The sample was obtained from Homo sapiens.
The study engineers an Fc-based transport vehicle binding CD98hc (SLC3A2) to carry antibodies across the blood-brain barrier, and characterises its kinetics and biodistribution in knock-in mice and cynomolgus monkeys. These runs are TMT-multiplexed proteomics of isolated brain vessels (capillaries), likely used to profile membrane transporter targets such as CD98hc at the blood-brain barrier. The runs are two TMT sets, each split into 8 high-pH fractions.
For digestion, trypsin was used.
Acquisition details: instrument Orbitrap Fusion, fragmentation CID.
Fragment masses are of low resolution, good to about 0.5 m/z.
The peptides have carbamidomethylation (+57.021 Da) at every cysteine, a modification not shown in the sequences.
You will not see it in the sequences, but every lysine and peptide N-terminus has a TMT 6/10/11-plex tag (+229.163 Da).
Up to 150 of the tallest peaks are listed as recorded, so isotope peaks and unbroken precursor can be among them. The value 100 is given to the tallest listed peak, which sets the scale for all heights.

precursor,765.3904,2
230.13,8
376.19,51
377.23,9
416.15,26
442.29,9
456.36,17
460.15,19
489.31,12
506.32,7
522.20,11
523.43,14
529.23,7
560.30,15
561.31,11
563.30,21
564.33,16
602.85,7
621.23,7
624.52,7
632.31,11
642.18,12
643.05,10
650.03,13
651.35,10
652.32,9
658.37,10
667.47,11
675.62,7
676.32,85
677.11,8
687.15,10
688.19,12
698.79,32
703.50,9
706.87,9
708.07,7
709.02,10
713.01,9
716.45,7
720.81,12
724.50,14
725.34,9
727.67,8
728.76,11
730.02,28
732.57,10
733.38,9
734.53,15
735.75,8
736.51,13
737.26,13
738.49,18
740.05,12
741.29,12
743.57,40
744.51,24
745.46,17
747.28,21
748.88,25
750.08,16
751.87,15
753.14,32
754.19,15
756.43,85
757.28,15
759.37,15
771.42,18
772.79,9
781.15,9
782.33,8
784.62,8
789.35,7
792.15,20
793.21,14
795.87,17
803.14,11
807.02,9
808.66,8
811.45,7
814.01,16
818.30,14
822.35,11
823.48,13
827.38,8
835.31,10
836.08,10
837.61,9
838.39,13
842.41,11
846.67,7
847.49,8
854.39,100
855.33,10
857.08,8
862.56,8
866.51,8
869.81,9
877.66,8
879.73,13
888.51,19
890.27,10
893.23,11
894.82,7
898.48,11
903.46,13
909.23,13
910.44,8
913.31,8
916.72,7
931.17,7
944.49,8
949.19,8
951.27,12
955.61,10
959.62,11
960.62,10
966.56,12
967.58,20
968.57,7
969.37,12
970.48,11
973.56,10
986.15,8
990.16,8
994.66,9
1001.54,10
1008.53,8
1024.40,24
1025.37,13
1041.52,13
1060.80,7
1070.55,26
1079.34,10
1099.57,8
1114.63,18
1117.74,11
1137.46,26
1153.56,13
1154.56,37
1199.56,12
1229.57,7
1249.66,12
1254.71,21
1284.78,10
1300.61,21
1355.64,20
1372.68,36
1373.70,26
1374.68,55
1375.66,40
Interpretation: TETDFSNLFAR (confident)
Elemental formula: C65[13C]4H105N16[15N]O22
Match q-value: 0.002
Protein match: Glutamate decarboxylase 1 (GAD1, Q99259)
Protein positions: 91-101
Taxon: Homo sapiens
Observed mass: 1528.766 Da
Explained peaks:
506.32 → y4
854.39 → y7
969.37 → y8
1070.55 → y9
1199.56 → y10
460.15 → b2
676.32 → b4
1024.40 → b7
1137.46 → b8
1355.64 → b10
376.19 → y3-NH3
442.29 → b2-H2O
658.37 → b4-H2O
756.43 → precursor-H2O 2+
377.23 → y3-NH3 13C
855.33 → y7 13C
1025.37 → b7 13C